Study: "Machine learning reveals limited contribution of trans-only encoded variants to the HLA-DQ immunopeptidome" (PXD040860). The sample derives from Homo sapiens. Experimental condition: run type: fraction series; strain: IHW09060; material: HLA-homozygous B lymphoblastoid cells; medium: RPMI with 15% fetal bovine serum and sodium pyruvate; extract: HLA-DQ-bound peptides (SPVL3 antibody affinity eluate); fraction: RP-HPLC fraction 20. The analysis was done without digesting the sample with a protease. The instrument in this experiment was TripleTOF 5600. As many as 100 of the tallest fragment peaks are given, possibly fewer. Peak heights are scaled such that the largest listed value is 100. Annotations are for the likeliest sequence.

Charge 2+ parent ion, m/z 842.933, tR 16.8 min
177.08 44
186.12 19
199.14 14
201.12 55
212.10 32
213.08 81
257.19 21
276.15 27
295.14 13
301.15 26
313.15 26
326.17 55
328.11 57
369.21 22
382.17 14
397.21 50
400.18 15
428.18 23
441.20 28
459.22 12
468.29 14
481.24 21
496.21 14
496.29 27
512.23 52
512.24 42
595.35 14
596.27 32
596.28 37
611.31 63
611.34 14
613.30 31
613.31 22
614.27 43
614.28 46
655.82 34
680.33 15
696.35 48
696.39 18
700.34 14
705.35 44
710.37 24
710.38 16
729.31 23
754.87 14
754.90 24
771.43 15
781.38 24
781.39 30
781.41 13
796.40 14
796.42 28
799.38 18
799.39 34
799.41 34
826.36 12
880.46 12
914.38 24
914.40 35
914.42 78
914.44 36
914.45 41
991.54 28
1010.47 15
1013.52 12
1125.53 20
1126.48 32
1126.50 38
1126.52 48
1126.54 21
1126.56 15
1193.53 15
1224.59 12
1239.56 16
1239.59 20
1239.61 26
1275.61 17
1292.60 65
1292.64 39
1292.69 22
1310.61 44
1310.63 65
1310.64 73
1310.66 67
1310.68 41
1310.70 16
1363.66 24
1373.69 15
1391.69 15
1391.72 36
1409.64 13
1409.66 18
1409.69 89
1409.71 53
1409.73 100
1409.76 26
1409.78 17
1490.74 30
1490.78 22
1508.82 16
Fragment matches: 177.08 [y2 +TG]; 276.15 [y3 +V]; 771.43 [y8]; 186.12 [b2 +GK]; 301.15 [b3 +D]; 512.24 [b5 +PN]; 613.30 [b6 +T]; 700.34 [b7 +S]; 799.39 [b8 +V]; 914.42 [b9 +D]; 1126.50 [b11 +PD]; 1239.59 [b12 +L]; 1310.63 [b13 +A]; 655.82 [b13^2+]; 1409.69 [b14 +V]; 705.35 [b14^2+]; 754.87 [b15^2+ +V]; 596.27 [b6-17]; 781.38 [b8-18]; 611.31 [b12-18^2+]; 1292.60 [b13-18]; 1391.69 [b14-18]; 696.35 [b14-18^2+]; 1490.74 [b15-18]; 796.40 [b16-18^2+]; 295.14 [int(PNT-18)]; 313.15 [int(PNT)]; 326.17 [int(PDL)]; 328.11 [int(DPD)]; 397.21 [int(PDLA)]; 400.18 [int(PNTS)]; 428.18 [int(DPNT)]; 441.20 [int(DPDL)]; 595.35 [int(PDLAVV)]; 614.28 [int(PNTSVD)]
Top candidate: GKDPNTSVDPDLAVVTG, probability 0.99
Calculated monoisotopic mass: 1683.8315 Da | Matched intensity: 41% | Bond coverage: 12 of 16 | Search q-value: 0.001 | From protein: Heat shock 70 kDa protein 13 (HSPA13, P48723) | Taxon: Homo sapiens | Observed mass: 1683.851 Da